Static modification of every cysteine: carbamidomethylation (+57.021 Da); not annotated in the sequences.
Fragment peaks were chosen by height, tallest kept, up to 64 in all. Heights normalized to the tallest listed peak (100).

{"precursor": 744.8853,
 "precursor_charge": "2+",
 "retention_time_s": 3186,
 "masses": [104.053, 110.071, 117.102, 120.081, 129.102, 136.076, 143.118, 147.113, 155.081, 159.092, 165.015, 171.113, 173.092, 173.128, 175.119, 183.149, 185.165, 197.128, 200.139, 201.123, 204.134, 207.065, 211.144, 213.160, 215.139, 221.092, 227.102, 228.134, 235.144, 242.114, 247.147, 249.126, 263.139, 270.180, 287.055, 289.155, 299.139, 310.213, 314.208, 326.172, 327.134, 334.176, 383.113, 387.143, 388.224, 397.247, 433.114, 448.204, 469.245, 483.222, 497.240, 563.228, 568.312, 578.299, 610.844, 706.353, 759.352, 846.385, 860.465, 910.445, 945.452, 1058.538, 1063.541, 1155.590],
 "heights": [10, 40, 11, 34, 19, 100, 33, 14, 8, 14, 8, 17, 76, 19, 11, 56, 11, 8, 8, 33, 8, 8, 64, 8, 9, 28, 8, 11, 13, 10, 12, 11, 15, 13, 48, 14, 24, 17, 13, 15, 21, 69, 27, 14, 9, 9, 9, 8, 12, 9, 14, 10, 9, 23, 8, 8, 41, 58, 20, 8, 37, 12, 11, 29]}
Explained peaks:
* 147.113 = y1+
* 204.134 = y2+
* 448.204 = y4+
* 563.228 = y5+
* 759.352 = y7+
* 846.385 = y8+
* 945.452 = y9+
* 1058.538 = y10+
* 1155.590 = y11+
* 578.299 = y11++
* 221.092 = b2+
* 334.176 = b3+
* 129.102 = y1-H2O+
* 310.213 = int(PLV)
* 397.247 = int(PLVS)
* 136.076 = immonium Y
Possible peptides:
1. YGLPLVSPVDDEGK: 99%
Modifications: none
Monoisotopic mass: 1487.7508 Da
Precursor mass error: +3.5 ppm
Matched intensity: 36%
Cleavages seen: 10 of 13
Neutral mass: 1487.756 Da

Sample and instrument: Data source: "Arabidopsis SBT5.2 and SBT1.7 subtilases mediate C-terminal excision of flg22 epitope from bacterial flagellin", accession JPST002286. The study sought Arabidopsis apoplastic proteases that cleave bacterial flagellin at the C-terminus of the flg22 epitope. Proteins secreted into submerged culture medium were separated by native two-dimensional electrophoresis, active gel pieces were found with a fluorescence-quenching substrate and identified by in-gel digestion proteomics. Flagellin digests made with medium from wild-type and subtilase mutant plants were compared, and the leaf apoplast proteome was compared with the submerged culture medium proteome. The sample: organism: Arabidopsis thaliana; strain: Columbia; material: leaf apoplastic fluid; genotype: wild type; extract: Lys-C/trypsin digest. The proteins underwent trypsin digestion. Mass spectrometer: Q Exactive. Fragmentation method: HCD.